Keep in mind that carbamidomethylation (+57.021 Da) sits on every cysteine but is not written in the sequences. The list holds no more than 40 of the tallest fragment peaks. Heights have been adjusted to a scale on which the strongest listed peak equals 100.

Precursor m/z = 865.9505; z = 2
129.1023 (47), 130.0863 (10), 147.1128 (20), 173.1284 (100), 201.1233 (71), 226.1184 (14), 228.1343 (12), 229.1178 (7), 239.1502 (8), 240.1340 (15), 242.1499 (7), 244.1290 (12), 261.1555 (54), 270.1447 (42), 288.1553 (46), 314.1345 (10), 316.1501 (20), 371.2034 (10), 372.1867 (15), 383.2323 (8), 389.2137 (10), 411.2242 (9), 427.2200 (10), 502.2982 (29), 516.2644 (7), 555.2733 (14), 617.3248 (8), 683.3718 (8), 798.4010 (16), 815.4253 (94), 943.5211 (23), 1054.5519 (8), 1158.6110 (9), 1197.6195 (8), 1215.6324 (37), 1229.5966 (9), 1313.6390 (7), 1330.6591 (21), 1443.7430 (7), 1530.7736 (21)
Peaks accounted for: 129.10 y1-H2O | 130.09 y1-NH3 | 147.11 y1 | 173.13 a2 | 201.12 b2 | 229.12 int LD | 242.15 int LQ | 244.13 y2-NH3 | 261.16 y2 | 270.14 b3-H2O | 288.16 b3 | 314.13 int PTD | 316.15 int SLD | 371.20 y3-H2O | 372.19 y3-NH3 | 383.23 b4-H2O | 389.21 y3 | 427.22 int PTDL | 502.30 y4 | 516.26 b5 | 555.27 b6-H2O | 617.32 y5 | 798.40 y7-NH3 | 815.43 y7 | 943.52 y8 | 1054.55 y9-NH3 | 1158.61 y10 | 1197.62 y11-H2O | 1215.63 y11 | 1229.60 b12 | 1313.64 y12-NH3 | 1330.66 y12 | 1443.74 y13 | 1530.77 y14
Candidate peptides:
  SLSLDGSQKPTDLQNK (prob. 99%)
Modified residues: none
Monoisotopic mass: 1729.8846 Da
Precursor mass error: +1.0 ppm
Matched intensity: 92%
Backbone bonds with an ion: 12 of 15
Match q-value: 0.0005
Residues whose order the peaks leave open: S1-L2, S7-Q8, P10-T11

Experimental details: The study covers Spodoptera frugiperda and Trichoplusia ni. Recorded for this sample: strain: Sf21; material: cells; extract: tryptic peptides, high pH reversed-phase prefractionated; method: MaxQuant Andromeda peak list, HCD FTMS. For digestion, trypsin was used. Peaks come from MaxQuant's processed lists, in which most multiply charged fragments are given as 1+.